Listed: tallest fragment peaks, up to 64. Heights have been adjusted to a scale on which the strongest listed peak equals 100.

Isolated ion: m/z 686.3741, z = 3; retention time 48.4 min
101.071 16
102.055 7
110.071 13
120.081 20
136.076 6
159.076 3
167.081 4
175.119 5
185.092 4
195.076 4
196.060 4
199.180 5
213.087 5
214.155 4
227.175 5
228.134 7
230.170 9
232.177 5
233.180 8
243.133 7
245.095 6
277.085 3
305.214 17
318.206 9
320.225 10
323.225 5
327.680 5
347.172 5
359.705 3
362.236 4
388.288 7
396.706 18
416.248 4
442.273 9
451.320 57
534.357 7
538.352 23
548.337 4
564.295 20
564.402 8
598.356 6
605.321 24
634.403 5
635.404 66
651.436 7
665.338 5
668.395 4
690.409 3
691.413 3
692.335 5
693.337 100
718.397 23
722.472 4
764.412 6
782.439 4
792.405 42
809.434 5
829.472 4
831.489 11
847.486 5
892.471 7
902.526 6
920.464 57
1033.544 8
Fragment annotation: {"immonium Q": 101.071, "immonium E": 102.055, "int. PS-18": 167.081, "int. PS": 185.092, "int. IL-28": 199.180, "int. IL": 227.175, "int. VQ": 228.134, "int. LE": 243.133, "int. M[Oxidation]P": 245.095, "int. EM[Oxidation]": 277.085, "tag ion": 305.214, "y3^2": 318.206, "b1": 362.236, "y1": 451.320, "y2": 538.352, "b3": 564.295, "y3": 635.404, "a4": 665.338, "b4": 693.337, "a5": 764.412, "y4": 782.439, "b5": 792.405, "y5-64": 847.486, "a6": 892.471, "b6": 920.464, "b7": 1033.544}
Candidate peptides:
1. [TMTpro]-GSDEVQILEM[Oxidation]PSK[TMTpro], probability 99%
Modified residues: a TMTpro tag on the N-terminus, oxidation on M10 and a TMTpro tag on K13; Calculated monoisotopic mass: 2056.1008 Da; Error: -0.1 ppm; Matched intensity: 64%; Source protein: Guanine nucleotide-binding protein subunit beta-like protein 1 (GNB1L, Q9BYB4); Location: 136-148; Precursor neutral mass: 2056.100 Da; Order not fixed by the main ion series: S2-D3, L8-E9
Looks chimeric with: [TMTpro]-DGQLIATGSADASIK[TMTpro] (3+), giving y2 564.402, b3 605.321, y3 651.436, y4 722.472, b5 831.489, b6 902.526

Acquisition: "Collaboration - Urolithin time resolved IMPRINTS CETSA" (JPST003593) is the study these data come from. Species of origin: Homo sapiens. Recorded for this sample: strain: HEK293; material: cells; fraction: 8. Proteins were subjected to digestion with trypsin. Fragmentation: HCD; instrument: Q Exactive.